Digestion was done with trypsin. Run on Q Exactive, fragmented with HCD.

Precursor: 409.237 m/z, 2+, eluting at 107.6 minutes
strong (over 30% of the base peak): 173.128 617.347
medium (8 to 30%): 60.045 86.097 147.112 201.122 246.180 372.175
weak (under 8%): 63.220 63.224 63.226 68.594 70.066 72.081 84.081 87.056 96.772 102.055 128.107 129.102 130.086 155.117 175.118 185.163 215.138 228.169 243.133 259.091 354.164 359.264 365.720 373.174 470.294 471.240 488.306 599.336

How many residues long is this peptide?
The peptide has 7 residues.

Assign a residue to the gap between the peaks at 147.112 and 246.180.
Observed 99.068, residue mass 99.068, matched to valine (V).

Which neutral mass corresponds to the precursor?
Multiplying (m/z − 1.00728) by 2 gives a neutral mass of 816.459 Da.

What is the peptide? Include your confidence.
TVEELVK (0.99)

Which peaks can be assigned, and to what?
imm(V) = 72.081, imm(K-NH3) = 84.081, imm(L/I) = 86.097, imm(E) = 102.055, y1-H2O = 129.102, y1-NH3 = 130.086, y1 = 147.112, a2 = 173.128, b2 = 201.122, int(EL-CO) = 215.138, y2-H2O = 228.169, int(EL) = 243.133, y2 = 246.180, int(EE) = 259.091, int(EEL-H2O) = 354.164, y3 = 359.264, int(EEL) = 372.175, y4-H2O = 470.294, int(VEEL) = 471.240, y4 = 488.306, y5-H2O = 599.336, y5 = 617.347

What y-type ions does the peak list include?
y1, y2, y3, y4 and y5.

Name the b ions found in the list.
b2.

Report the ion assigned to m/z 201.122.
What appears at m/z 201.122 is b2, namely the first 2 residues (TV), charge 1+.

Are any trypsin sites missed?
Missed sites: 0.